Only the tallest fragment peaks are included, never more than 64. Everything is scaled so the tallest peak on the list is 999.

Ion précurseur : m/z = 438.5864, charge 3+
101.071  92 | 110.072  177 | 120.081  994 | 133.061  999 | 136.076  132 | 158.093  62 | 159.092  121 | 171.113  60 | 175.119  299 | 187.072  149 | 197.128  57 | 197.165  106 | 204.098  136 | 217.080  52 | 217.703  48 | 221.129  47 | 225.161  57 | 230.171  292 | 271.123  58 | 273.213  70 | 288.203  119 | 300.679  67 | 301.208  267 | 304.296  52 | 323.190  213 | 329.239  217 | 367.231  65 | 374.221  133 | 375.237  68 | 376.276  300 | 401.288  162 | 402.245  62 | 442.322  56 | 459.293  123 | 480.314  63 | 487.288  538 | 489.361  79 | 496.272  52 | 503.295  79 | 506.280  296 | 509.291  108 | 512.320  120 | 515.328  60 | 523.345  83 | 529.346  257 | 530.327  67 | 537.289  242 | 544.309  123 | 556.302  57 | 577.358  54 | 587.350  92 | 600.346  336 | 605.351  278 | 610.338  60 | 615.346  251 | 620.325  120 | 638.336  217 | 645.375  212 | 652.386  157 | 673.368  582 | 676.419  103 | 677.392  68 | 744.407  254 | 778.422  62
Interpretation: (tmt)-SGYTFQLLR (confidence 99%)
Modifications: a TMT 6/10/11-plex tag on the N-terminus; Theoretical neutral mass: 1312.7342 Da; Precursor error: +2.4 ppm; Bond coverage: 7 of 8; Stretches of unproven order: S1-G2
Fragment ions:
immonium Q: 101.071
immonium F: 120.081
immonium Y: 136.076
y1-NH3: 158.093
y1: 175.119
whole tag: 230.171
y2: 288.203
b2: 374.221
y3: 401.288
a3: 509.291
y4-NH3: 512.320
y4: 529.346
b3: 537.289
a4: 610.338
b4-H2O: 620.325
b4: 638.336
y5: 676.419
Likely co-fragmented peptide: (tmt)-VPPEFLVQR, 3+, precursor 438.60. Ions: y3 402.245, y4 515.328, b3 523.345, b4 652.386

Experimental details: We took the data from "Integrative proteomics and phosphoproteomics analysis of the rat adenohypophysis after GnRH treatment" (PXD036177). The material is from Rattus norvegicus. Sample conditions: material: adenohypophysis; multiplexed conditions: negative control and GnRH (gonadorelin) treated. Protein cleavage by trypsin. Instrument used: Q Exactive HF. Fragmentation used: HCD.